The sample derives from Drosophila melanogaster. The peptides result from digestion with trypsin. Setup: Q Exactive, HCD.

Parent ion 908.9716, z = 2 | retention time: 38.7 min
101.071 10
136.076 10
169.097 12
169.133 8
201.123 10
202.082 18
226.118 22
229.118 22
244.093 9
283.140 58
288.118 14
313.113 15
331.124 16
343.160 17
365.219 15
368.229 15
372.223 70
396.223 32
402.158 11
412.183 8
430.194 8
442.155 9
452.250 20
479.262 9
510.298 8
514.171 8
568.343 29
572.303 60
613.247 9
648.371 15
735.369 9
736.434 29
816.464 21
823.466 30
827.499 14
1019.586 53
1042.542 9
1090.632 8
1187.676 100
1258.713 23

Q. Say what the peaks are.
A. 372.22 -> y3 | 568.34 -> y5 | 736.43 -> y7 | 823.47 -> y8 | 1019.59 -> y10 | 510.30 -> y10^2 | 1090.63 -> y11 | 1187.68 -> y12 | 1258.71 -> y13 | 229.12 -> b2 | 343.16 -> b3 | 430.19 -> b4 | 412.18 -> b4-H2O | 613.25 -> b6-NH3 | 201.12 -> a2 | 169.10 -> internal AP | 202.08 -> internal NS | 226.12 -> internal PQ | 244.09 -> internal EN | 288.12 -> internal SEA | 313.11 -> internal ENS-H2O | 331.12 -> internal ENS | 365.22 -> internal PAPV | 402.16 -> internal NSEA | 452.25 -> internal PAPVS | 101.07 -> immonium Q

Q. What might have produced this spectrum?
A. VENSEAPAPVSPAPVPQK 0.99

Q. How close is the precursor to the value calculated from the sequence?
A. We calculate m/z 908.9756, so the error is -4.4 ppm.

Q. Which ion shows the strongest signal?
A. The ion at m/z 1187.676 is y12, corresponding to the last 12 residues (PAPVSPAPVPQK), charge 1+.